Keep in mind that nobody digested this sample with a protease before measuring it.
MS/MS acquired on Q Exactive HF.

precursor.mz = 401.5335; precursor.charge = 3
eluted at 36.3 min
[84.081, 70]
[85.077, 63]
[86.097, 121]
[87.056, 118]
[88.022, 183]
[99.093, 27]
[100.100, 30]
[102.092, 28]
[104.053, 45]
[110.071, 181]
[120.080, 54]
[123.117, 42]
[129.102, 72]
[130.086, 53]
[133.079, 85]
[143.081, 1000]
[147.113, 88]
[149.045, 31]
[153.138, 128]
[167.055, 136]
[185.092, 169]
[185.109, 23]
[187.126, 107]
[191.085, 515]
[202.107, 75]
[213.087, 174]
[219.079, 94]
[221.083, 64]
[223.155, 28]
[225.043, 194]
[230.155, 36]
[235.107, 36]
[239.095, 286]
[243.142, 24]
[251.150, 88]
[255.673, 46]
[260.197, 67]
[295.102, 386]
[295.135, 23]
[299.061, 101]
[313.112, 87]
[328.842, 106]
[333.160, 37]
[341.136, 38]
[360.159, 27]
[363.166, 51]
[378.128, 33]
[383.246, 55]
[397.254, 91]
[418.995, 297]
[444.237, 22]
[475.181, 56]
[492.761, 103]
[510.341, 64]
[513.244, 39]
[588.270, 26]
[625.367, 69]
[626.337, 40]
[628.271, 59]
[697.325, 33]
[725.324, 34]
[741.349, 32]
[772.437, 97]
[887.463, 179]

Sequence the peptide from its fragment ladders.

Precursor m/z 401.5335, charge 3+, neutral mass 1201.579 Da.

The y ladder begins at 19.018 (water plus a proton) and is read from the C-terminus:
y1 147.113: +128.095 = K
y2 260.197: +113.084 = L/I
y3 397.254: +137.057 = H
y4 510.341: +113.087 = L/I
y5 625.367: +115.026 = D
y6 772.437: +147.070 = F
y7 887.463: +115.026 = D
Step from the last y ion to MH+: 315.12 = a gap that may be E + W (this step gives no order)

Reading, N- to C-terminus: (315.12 Da)DFDLHLK (unresolved stretches are given as masses). I and L are not distinguished.

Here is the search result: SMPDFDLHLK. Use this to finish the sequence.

Gap 315.12 -> SMP (315.125)
Whole peptide: calculated 1201.580 Da, measured 1201.579.

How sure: 0.99
Explained peaks: 84.081 [imm K-NH3], 86.097 [imm L/I], 104.053 [imm M], 110.071 [imm H], 120.080 [imm F], 129.102 [y1-H2O], 130.086 [y1-NH3], 147.113 [y1], 191.085 [a2], 219.079 [b2], 255.673 [y4^2], 260.197 [y2], 328.842 [y8^3], 378.128 [internal-DFD], 397.254 [y3], 444.237 [y7^2], 475.181 [internal-PDFD], 492.761 [y8^2], 510.341 [y4], 513.244 [internal-FDLH], 588.270 [internal-PDFDL], 625.367 [y5], 725.324 [internal-PDFDLH], 772.437 [y6], 887.463 [y7]